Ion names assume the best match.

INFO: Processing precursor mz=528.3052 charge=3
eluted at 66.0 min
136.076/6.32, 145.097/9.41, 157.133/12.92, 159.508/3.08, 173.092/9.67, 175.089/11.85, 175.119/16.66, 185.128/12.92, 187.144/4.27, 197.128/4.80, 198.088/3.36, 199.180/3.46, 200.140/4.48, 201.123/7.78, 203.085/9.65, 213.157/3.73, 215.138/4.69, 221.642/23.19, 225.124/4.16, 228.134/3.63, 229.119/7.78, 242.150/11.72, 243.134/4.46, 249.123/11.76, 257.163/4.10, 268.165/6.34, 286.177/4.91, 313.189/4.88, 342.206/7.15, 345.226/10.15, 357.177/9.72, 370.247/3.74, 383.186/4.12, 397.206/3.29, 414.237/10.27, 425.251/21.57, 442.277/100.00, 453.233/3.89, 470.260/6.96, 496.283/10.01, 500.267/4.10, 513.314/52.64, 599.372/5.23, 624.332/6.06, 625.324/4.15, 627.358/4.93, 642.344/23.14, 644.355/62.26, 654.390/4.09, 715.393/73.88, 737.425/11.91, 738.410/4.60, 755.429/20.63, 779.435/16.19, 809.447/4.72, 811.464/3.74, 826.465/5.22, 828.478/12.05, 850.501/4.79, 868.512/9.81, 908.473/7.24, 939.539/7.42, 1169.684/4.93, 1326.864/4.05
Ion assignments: 175.119 [y1], 345.226 [y3], 442.277 [y4], 221.642 [y4^2+], 513.314 [y5], 257.163 [y5^2+], 644.355 [y6], 715.393 [y7], 828.478 [y8], 1169.684 [y11], 173.092 [b2], 286.177 [b3], 414.237 [b4], 642.344 [b6], 755.429 [b7], 868.512 [b8], 939.539 [b9], 425.251 [y4-NH3], 496.283 [y5-NH3], 268.165 [b3-H2O], 397.206 [b4-NH3], 624.332 [b6-H2O], 625.324 [b6-NH3], 737.425 [b7-H2O], 738.410 [b7-NH3], 850.501 [b8-H2O], 145.097 [a2], 157.133 [int(AL-CO)], 175.089 [int(AM-CO)], 185.128 [int(AL)], 201.123 [int(LD-CO)], 203.085 [int(AM)], 229.119 [int(LD)], 242.150 [int(LQ)], 313.189 [int(ALQ)], 357.177 [int(QLD)], 470.260 [int(LQLD)]
What it could be:
- TALQLDLLAMAPGLR (prob. 99%)
Elemental formula: C70H123N19O20S
Explained intensity: 82%
Backbone bonds with an ion: 11 of 14
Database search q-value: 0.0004
Measured neutral mass: 1581.894 Da

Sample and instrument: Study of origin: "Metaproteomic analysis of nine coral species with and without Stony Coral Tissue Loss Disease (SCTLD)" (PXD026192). The sample: organism: Dichocoenia stokesii; material: coral nubbin (tissue with skeleton). Digestion protease: trypsin. Spectra from Orbitrap Fusion Lumos.